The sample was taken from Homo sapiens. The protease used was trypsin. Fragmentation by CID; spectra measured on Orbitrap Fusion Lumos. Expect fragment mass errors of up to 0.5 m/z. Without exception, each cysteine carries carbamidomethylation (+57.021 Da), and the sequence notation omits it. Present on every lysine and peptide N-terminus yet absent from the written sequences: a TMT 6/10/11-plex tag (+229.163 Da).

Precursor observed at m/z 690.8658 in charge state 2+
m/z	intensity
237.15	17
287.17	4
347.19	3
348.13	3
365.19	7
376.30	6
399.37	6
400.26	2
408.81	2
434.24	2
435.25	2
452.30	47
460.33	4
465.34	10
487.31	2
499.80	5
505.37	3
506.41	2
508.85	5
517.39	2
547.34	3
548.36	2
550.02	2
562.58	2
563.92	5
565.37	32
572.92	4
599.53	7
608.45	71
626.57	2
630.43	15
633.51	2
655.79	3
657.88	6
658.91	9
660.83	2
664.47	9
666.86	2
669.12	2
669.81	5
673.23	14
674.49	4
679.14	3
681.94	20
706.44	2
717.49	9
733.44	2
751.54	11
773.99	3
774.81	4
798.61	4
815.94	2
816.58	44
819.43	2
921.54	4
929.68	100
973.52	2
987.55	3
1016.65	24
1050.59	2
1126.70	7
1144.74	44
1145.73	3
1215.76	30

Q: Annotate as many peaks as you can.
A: 237.15 [y2+]; 347.19 [y3-H2O+]; 365.19 [y3+]; 434.24 [y4-H2O+]; 435.25 [y4-NH3+]; 452.30 [y4+]; 460.33 [b2+]; 517.39 [b3+]; 547.34 [y5-H2O+]; 565.37 [y5+]; 630.43 [b4+]; 664.47 [y6+]; 681.94 [precursor-H2O++]; 717.49 [b5+]; 733.44 [y7-H2O+]; 751.54 [y7+]; 798.61 [b6-H2O+]; 816.58 [b6+]; 921.54 [y9+]; 929.68 [b7+]; 1016.65 [b8+]; 1050.59 [y10+]; 1126.70 [b9-H2O+]; 1144.74 [b9+]; 1145.73 [b9+ 13C]; 1215.76 [b10+]

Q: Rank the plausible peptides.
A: TEGLSVLSQAM[Oxidation], firm, 99%